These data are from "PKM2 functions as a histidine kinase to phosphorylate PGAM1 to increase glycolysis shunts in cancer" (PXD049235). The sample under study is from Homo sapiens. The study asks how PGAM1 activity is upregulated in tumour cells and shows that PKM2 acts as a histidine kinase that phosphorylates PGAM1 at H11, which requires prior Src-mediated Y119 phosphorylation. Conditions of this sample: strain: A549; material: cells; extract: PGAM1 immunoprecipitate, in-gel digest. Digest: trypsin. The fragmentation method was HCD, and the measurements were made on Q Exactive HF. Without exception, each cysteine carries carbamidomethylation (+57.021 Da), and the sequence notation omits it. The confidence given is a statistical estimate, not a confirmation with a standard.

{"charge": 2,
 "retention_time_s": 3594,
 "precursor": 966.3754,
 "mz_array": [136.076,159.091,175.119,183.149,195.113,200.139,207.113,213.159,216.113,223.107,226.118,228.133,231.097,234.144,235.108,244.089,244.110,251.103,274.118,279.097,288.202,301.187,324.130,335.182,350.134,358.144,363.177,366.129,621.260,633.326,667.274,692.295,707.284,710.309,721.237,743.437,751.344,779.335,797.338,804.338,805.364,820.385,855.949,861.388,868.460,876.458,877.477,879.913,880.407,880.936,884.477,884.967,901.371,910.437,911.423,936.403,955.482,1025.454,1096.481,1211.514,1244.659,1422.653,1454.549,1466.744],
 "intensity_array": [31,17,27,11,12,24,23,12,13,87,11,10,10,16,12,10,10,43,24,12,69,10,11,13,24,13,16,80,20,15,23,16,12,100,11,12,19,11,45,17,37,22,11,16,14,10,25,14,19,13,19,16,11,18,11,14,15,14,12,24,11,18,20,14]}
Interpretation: FSGWY[Phospho]DADLSPAGHEEA [99%]
PTMs: phosphorylation on Y5; Chemical formula: C83H111N20O32P; Calculated mass: 1930.7411 Da; Mass error: -2.5 ppm; Protein's organism: Homo sapiens; Measured neutral mass: 1930.736 Da; Stretches of unproven order: F1-S2, G3-W4, P11-A17
Labelled peaks: [(710.309, "y7"), (797.338, "y8"), (910.437, "y9"), (1025.454, "y10"), (1096.481, "y11"), (1211.514, "y12"), (1454.549, "y13"), (235.108, "b2"), (721.237, "b5"), (692.295, "y7-H2O"), (779.335, "y8-H2O"), (274.118, "b3-H2O"), (207.113, "a2"), (226.118, "internal PAG"), (324.130, "internal GHE"), (363.177, "internal PAGH"), (621.260, "internal PAGHEE"), (136.076, "imm(Y)"), (159.091, "imm(W)")]